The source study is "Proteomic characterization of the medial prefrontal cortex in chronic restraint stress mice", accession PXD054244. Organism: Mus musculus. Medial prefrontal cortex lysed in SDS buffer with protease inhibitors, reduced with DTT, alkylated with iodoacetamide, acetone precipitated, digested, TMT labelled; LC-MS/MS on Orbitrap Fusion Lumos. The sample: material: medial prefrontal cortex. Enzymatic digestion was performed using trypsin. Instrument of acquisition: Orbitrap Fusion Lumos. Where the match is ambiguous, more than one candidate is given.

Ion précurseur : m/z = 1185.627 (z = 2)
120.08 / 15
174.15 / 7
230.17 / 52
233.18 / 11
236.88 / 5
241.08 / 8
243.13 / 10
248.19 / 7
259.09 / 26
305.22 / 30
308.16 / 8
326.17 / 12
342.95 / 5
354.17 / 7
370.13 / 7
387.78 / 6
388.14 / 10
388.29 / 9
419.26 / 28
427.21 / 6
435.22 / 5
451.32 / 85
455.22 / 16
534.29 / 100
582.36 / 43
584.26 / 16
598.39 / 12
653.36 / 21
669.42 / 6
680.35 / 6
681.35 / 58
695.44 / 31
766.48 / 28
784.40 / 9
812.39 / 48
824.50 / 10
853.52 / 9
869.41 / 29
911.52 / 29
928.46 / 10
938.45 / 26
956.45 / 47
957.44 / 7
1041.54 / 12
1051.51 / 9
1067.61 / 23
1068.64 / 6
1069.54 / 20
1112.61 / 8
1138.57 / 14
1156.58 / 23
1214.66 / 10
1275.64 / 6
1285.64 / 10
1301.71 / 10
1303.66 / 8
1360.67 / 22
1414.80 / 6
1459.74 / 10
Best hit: (tmtpro)-NDFMGSLSFGVSELMK(tmtpro) [almost certain, 99%]
Modifications: a TMTpro tag on the N-terminus and a TMTpro tag on K16
Formula: C93[13C]14H170N20[15N]4O31S2
Calculated mass: 2369.2256 Da
Share of listed intensity explained: 73%
Cleavages seen: 15 of 15
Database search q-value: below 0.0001
Protein's organism: Mus musculus
Measured neutral mass: 2369.239 Da
Peak assignments: immonium F (120.08), int(EL) (243.13), cleaved tag (305.22), b1 (419.26), y1 (451.32), b2 (534.29), y2 (582.36), a3 (653.36), b3 (681.35), y3 (695.44), a4 (784.40), b4 (812.39), y4 (824.50), b5 (869.41), y5 (911.52), a6 (928.46), b6-H2O (938.45), b6 (956.45), a7 (1041.54), b7-H2O (1051.51), y7 (1067.61), b7 (1069.54), b8-H2O (1138.57), b8 (1156.58), y8 (1214.66), a9 (1275.64), b9-H2O (1285.64), y9 (1301.71), b9 (1303.66), b10 (1360.67), y10 (1414.80), b11 (1459.74)